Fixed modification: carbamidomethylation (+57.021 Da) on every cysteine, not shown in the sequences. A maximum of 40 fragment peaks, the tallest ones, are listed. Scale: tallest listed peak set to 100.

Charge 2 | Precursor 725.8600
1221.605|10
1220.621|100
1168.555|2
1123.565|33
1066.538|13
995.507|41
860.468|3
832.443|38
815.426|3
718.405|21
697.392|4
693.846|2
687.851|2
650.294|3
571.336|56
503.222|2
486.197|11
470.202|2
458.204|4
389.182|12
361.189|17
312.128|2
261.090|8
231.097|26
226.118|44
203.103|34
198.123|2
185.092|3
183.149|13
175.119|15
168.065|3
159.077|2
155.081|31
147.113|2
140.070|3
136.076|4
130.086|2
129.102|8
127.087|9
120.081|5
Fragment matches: {"1220.621": "y10", "571.336": "y4", "226.118": "internal PGA", "995.507": "y7", "832.443": "y6", "203.103": "a2", "1123.565": "y9", "155.081": "internal PG", "231.097": "b2", "718.405": "y5", "175.119": "y1", "1066.538": "y8", "389.182": "internal PGAY", "127.087": "internal PG-CO", "120.081": "F immonium", "136.076": "Y immonium", "650.294": "internal PGAYNF", "815.426": "y6-NH3", "503.222": "internal PGAYN"}
First choice: TEPGAYNFPLWR 99%
Calculated monoisotopic mass: 1449.7041 Da
Explained intensity: 82%
Bond coverage: 8 of 11
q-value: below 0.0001
Observed mass: 1449.705 Da

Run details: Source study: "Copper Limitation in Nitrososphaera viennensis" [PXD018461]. Origin (species): Nitrososphaera viennensis EN76. Recorded for this sample: strain: EN76; material: cells; treatment: copper limitation (TETA chelator); time: 13 days; extract: TRIzol protein extract. Proteins were subjected to digestion with trypsin. Acquisition was done on Q Exactive Plus. Note that fragments of known charge are reported as if singly charged.